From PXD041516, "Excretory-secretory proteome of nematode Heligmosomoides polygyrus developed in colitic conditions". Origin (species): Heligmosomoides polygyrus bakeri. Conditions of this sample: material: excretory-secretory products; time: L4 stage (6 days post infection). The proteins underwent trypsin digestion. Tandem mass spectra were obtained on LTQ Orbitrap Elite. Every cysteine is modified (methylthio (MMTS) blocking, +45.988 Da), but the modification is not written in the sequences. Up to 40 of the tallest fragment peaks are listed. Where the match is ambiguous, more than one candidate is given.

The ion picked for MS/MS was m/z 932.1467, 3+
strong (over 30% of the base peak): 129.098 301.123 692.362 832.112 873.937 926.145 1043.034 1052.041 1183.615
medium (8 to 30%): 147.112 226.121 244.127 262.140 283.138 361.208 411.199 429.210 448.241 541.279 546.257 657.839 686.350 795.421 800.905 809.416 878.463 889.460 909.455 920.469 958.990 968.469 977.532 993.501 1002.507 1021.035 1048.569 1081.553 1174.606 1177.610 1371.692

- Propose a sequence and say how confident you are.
  GAGDKPIDDVIISAAGHEAVSVPFSVDK
Match confidence: 0.99

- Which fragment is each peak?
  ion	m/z
y1	147.112
y2-H2O	244.127
y2	262.140
y3	361.208
b5-H2O	411.199
b5	429.210
y4	448.241
b11^2+	541.279
internal PFSVD	546.257
y12^2+	657.839
y13^2+	686.350
y6	692.362
y16^2+	800.905
b17^2+	809.416
b18^2+	873.937
y8	878.463
y26^3+	889.460
b19^2+	909.455
p-H2O^3+	926.145
b20^2+	958.990
b10	968.469
y9	977.532
b21-H2O^2+	993.501
b21^2+	1002.507
y20^2+	1021.035
b22-H2O^2+	1043.034
y10	1048.569
b22^2+	1052.041
b11	1081.553
y23-H2O^2+	1174.606
y11	1177.610
y23^2+	1183.615
y13	1371.692